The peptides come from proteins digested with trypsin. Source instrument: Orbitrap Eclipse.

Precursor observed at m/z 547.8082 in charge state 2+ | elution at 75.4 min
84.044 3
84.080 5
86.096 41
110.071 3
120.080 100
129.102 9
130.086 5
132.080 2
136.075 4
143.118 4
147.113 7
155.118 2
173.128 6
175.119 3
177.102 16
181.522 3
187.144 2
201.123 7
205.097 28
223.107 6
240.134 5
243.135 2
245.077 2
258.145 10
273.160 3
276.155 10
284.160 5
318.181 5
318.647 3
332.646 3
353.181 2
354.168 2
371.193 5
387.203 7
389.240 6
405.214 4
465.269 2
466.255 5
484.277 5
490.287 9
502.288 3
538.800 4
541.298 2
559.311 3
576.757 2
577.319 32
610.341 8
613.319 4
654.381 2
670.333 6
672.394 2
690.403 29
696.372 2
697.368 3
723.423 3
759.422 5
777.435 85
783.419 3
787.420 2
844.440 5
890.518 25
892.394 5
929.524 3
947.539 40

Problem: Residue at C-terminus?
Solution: Lysine (K).

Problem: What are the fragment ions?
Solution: 147.113: y1 +K, 276.155: y2 +E, 389.240: y3 +I, 490.287: y4 +T, 577.319: y5 +S, 690.403: y6 +L, 777.435: y7 +S, 890.518: y8 +L, 947.539: y9 +G, 205.097: b2 +FG, 318.181: b3 +L, 405.214: b4 +S, 129.102: y1-H2O, 130.086: y1-NH3, 258.145: y2-H2O, 559.311: y5-H2O, 672.394: y6-H2O, 759.422: y7-H2O, 929.524: y9-H2O, 465.269: y9-H2O²⁺, 387.203: b4-H2O, 177.102: a2, 538.800: p-H2O²⁺, 173.128: internal LS-CO, 201.123: internal LS, 243.135: internal IE, 84.044: E-H2O immonium, 84.080: K-NH3 immonium, 86.096: L/I immonium, 120.080: F immonium

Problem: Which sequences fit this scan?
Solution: {"FGLSLSTIEK": "near certain"}

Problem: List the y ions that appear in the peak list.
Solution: y1, y2, y3, y4, y5, y6, y7, y8 and y9.

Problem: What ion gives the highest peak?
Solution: At m/z 120.080 the ion is F immonium, which denotes the immonium ion of phenylalanine.